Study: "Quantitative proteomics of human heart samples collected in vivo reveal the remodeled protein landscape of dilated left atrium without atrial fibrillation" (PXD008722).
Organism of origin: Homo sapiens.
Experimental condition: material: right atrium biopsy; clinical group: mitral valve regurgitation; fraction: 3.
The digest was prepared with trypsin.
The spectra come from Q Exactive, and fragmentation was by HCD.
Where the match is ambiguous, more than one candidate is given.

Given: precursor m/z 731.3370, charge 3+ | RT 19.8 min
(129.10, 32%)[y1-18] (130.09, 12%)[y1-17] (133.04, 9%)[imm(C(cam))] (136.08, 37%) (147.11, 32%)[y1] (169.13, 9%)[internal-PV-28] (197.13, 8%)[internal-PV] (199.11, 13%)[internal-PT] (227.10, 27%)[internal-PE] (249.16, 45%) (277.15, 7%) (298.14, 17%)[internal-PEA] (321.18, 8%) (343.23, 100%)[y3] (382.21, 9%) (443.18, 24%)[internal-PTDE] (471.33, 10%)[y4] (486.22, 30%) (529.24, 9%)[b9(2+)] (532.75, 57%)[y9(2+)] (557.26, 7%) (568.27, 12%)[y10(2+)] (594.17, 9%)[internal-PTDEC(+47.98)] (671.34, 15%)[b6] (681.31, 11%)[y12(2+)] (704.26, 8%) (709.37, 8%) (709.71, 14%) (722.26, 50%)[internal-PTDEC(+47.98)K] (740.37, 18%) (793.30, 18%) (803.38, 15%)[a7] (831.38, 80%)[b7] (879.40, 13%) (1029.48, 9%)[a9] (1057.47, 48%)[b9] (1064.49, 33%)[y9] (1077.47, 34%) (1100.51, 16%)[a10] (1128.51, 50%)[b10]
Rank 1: NLREGTC(+57.02)PEAPTDEC(+47.98)KPVK
Assignment confidence: very low